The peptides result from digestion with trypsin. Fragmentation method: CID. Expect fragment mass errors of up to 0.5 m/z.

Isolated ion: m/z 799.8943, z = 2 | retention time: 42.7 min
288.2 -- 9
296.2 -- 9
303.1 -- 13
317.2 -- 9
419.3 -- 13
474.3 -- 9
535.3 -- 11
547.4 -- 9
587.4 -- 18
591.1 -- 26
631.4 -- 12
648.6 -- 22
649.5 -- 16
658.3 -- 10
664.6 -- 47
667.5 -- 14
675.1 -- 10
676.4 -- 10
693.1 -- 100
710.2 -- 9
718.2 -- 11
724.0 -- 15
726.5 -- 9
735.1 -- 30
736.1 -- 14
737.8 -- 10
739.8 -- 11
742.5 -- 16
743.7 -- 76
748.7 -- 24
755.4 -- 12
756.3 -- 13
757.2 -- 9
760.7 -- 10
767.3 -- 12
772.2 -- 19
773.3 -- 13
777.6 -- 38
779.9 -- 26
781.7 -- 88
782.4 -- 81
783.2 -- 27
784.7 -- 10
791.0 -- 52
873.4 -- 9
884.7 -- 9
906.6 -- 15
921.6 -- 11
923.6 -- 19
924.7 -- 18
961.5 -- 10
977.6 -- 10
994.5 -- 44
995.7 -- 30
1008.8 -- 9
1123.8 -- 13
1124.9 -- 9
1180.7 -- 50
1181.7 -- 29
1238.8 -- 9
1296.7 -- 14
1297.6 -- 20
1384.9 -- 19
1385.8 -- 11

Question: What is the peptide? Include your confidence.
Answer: ITGFGEAQFTEDRK (very high, 99%)

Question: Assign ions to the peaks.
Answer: {"y2": 303.1, "b4": 419.3, "y4": 547.4, "b6-H2O": 587.4, "y10(2+)": 591.1, "y5-NH3": 631.4, "y5": 648.6, "b7-H2O": 658.3, "y11(2+)": 664.6, "b7": 676.4, "y12(2+)": 693.1, "y13(2+)": 743.7, "y6-H2O": 777.6, "prec-H2O(2+)": 791.0, "y7-NH3": 906.6, "y7": 923.6, "y8-NH3": 977.6, "y8": 994.5, "y8 M+1": 995.7, "y9": 1123.8, "y9 M+1": 1124.9, "y10": 1180.7, "b12": 1296.7, "y12": 1384.9, "y12 M+1": 1385.8}

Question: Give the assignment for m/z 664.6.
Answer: Ion: y11(2+). m/z: 664.6. Corresponds to the last 11 residues (FGEAQFTEDRK), charge 2+.